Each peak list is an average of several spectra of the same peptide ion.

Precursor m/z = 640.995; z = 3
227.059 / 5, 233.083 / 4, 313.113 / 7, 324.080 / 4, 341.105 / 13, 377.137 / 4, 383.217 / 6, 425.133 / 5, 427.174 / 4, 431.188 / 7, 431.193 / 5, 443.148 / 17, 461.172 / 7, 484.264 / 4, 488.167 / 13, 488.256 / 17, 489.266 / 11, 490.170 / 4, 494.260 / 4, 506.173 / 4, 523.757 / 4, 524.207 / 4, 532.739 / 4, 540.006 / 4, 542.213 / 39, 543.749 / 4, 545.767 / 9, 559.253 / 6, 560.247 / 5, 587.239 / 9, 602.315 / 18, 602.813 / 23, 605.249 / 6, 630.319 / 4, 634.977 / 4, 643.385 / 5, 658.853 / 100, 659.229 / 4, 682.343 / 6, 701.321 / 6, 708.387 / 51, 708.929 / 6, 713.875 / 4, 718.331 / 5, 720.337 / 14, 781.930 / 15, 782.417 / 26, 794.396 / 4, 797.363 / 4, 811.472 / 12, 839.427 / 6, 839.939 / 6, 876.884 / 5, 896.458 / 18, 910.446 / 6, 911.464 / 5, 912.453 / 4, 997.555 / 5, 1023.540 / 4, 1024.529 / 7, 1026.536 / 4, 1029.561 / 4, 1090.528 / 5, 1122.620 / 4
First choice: ENN[Deamidated]FVILDVRPEAEFK
Estimated probability: 80%
Lower-ranked matches: EN[Deamidated]NFVILDVRPEAEFK 15%
Annotation under the best match:
y11 2+: 658.853
y12 2+: 708.387
y10 2+ isotope: 602.813
y15 2+: 896.458
y10 2+: 602.315
y8 2+: 488.256
y13 2+: 781.930
y6: 720.337
b4-H2O: 488.167
b3-H2O: 341.105
b5-H2O: 587.239
y9 2+: 545.767
y14 2+: 839.427
y14 2+ isotope: 839.939
b5: 605.249
b6-NH3: 701.321
b2-NH3: 227.059
y9: 1090.528
b6: 718.331
p-H2O 3+: 634.977
y4: 494.260
internal PEAE: 427.174
b4: 506.173
internal NN[Deamidated]F: 377.137

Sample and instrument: Sample species: Zea mays. For these spectra the fragmentation method was CID.